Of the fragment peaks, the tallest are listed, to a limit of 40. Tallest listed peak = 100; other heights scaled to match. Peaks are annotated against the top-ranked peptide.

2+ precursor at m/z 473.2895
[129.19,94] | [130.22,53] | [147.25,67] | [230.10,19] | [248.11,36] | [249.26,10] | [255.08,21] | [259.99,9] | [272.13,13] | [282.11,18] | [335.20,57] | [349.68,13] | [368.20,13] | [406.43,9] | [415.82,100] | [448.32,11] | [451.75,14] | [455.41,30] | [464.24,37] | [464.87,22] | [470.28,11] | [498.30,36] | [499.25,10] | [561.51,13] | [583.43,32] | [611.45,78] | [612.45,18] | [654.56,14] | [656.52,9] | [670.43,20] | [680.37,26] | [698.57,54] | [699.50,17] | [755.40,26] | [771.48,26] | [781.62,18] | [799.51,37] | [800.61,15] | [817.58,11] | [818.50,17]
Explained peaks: 147.25 = y1 +K, 248.11 = y2 +T, 335.20 = y3 +S, 448.32 = y4 +I, 561.51 = y5 +L, 415.82 = y7²⁺ +RL, 272.13 = b2 +DR, 498.30 = b4 +LL, 611.45 = b5 +I, 698.57 = b6 +S, 799.51 = b7 +T, 129.19 = y1-H2O, 255.08 = b2-NH3, 368.20 = b3-NH3, 680.37 = b6-H2O, 670.43 = a6, 771.48 = a7, 464.24 = prec-H2O²⁺, 499.25 = b4 13C, 612.45 = b5 13C, 699.50 = b6 13C, 800.61 = b7 13C
Likeliest peptide: DRLLISTK
Confidence: 0.99
Mods: none; Chemical formula: C41H76N12O13; Calculated monoisotopic mass: 944.5655 Da; Precursor error: -1.1 ppm; Explained intensity: 70%; Cleavages seen: 7 of 7; Residues the ladder does not order: none

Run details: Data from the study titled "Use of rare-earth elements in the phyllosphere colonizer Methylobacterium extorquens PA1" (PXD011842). The specimen is from Methylorubrum extorquens PA1. The sample: strain: PA1; material: bacterial cells; setting: in planta (Arabidopsis thaliana phyllosphere). Protein digestion was performed with trypsin. Spectra from Orbitrap Fusion, fragmentation method HCD. MS2 resolution: low (0.5 m/z tolerance).